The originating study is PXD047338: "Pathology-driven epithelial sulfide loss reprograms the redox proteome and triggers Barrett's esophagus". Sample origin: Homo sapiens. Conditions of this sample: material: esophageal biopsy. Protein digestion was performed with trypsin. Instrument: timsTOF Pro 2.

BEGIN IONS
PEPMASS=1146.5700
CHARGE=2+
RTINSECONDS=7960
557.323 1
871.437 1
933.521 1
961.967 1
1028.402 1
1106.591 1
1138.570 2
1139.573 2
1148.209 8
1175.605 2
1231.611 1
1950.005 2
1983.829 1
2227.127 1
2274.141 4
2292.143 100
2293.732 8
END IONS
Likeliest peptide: (pyro)-QKEVQM(ox)NFLNQLTSVFNPR
Reliability: uncertain
Neutral mass: 2291.125 Da
Identified fragments: p+ (2292.143); y10+ (1175.605); y8+ (933.521); b15-H2O++ (871.437)